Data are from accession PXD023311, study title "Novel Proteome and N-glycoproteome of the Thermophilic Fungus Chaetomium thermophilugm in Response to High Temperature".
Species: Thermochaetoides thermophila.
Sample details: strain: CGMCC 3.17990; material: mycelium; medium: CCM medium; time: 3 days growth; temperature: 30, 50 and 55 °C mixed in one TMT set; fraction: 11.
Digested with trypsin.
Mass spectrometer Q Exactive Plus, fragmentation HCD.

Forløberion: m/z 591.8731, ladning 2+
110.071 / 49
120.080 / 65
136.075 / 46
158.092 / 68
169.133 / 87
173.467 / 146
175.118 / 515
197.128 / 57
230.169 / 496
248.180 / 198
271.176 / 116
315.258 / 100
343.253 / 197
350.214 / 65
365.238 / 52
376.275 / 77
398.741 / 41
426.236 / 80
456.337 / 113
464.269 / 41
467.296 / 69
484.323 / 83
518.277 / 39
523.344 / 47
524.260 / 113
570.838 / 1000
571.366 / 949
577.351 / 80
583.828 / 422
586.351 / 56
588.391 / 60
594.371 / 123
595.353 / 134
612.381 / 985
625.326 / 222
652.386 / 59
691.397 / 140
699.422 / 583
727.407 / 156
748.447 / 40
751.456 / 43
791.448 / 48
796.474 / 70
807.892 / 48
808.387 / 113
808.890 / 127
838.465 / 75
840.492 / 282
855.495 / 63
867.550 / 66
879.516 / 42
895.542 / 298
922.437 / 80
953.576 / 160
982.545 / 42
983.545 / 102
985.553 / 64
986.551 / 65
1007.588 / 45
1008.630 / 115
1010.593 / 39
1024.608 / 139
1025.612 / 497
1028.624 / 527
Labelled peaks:
| m/z | ion |
|---|---|
| 175.118 | y1 |
| 484.323 | y4 |
| 612.381 | y5 |
| 727.407 | y6 |
| 840.492 | y7 |
| 343.253 | b1 |
| 456.337 | b2 |
| 571.366 | b3 |
| 699.422 | b4 |
| 796.474 | b5 |
| 895.542 | b6 |
| 1008.630 | b7 |
| 158.092 | y1-NH3 |
| 271.176 | y2-NH3 |
| 467.296 | y4-NH3 |
| 595.353 | y5-NH3 |
| 315.258 | a1 |
| 867.550 | a6 |
| 169.133 | int(PV-CO) |
| 197.128 | int(PV) |
| 230.169 | intact tag |
Putative peptide: [TMT6plex]-LIDQPVIR (0.99)
Molecular formula: C51[13C]4H96N13[15N]O14 | Theoretical neutral mass: 1181.7335 Da | Intensity explained: 50% | Cleavages seen: 7 of 7 | Protein match: Acyl-CoA dehydrogenase-like protein (CTHT_0063350, G0SED4) | Taxon: Chaetomium thermophilum | Measured neutral mass: 1181.732 Da | Residues whose order the peaks leave open: none